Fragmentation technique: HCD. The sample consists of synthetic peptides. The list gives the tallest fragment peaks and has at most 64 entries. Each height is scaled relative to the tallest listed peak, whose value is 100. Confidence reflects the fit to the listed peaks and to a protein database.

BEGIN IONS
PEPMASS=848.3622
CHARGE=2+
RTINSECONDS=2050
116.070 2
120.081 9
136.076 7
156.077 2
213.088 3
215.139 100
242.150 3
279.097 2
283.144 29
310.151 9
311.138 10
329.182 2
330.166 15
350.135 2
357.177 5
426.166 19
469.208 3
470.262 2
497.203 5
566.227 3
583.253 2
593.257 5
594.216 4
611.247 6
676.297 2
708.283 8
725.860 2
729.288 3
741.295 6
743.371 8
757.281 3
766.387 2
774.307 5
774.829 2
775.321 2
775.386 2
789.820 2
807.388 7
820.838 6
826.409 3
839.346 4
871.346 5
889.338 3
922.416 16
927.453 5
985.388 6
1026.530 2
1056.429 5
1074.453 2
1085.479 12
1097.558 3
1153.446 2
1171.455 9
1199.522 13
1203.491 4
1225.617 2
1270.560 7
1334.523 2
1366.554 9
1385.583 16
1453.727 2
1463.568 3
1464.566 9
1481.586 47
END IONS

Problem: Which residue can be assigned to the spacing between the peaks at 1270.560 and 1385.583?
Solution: gap=115.023; residue=aspartate (D); residue mass=115.027

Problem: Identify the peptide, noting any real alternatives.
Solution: FYDANYDGKEYDPV, near certain, 99%

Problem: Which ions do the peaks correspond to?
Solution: 215.139 (y2), 1481.586 (b12), 283.144 (a2), 426.166 (b3), 922.416 (y8), 1385.583 (y12), 330.166 (y3), 1199.522 (y10), 1085.479 (y9), 311.138 (b2), 120.081 (F immonium), 1464.566 (b12-NH3), 1366.554 (b11), 136.076 (Y immonium), 807.388 (y7), 1270.560 (y11), 611.247 (b5), 741.295 (b12 2+), 497.203 (b4), 774.307 (b6), 594.216 (b5-NH3), 1203.491 (b10), 757.281 (b6-NH3), 1463.568 (b12-H2O), 889.338 (b7), 469.208 (a4), 213.088 (internal DP), 279.097 (internal YD), 1074.453 (b9), 350.135 (internal YDA), 789.820 (b13 2+), 583.253 (a5), 774.829 (y13 2+)

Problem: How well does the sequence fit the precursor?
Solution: Against the calculated m/z of 848.3623, the error is -0.1 ppm.

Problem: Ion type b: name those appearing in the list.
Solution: b2, b3, b4, b5, b6, b7, b9, b10, b11, b12 and b13.

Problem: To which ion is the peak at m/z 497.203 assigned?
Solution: The peak at m/z 497.203 is the ion b4, which here means the first 4 residues (FYDA), charge 1+.